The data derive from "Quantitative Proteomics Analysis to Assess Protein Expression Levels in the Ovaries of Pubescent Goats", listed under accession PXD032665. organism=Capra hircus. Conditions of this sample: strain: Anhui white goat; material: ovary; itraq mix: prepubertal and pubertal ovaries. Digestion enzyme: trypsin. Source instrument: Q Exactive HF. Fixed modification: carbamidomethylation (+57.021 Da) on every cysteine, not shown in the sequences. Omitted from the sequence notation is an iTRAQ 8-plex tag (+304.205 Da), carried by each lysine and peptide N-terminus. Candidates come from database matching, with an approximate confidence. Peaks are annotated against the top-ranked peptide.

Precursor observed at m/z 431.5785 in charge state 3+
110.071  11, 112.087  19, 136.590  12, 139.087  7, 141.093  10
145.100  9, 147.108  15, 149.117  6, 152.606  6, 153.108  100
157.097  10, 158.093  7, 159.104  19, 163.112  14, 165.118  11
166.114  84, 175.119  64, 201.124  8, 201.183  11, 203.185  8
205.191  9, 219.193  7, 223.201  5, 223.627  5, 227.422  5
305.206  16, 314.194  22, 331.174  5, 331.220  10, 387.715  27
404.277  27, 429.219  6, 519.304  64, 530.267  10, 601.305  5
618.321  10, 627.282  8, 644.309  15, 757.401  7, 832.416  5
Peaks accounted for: 175.119 [y1 +R] | 331.220 [y2 +R] | 166.114 [y2^2] | 223.627 [y3^2 +D] | 331.174 [y5^2 +NT] | 387.715 [y6^2 +L] | 404.277 [b1 +V] | 519.304 [b2 +D] | 158.093 [y1-NH3] | 314.194 [y2-NH3] | 429.219 [y3-NH3] | 530.267 [y4-NH3] | 644.309 [y5-NH3] | 757.401 [y6-NH3] | 112.087 [imm(R-NH3)]
What it could be:
1) VDLNTDRR, confident
Modified residues: only the fixed ones | Molecular formula: C46[13C]7H93N18[15N]O18 | Calculated mass: 1291.7151 Da | Cleavages seen: 6 of 7 | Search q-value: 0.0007 | Order taken from the database: N4-T5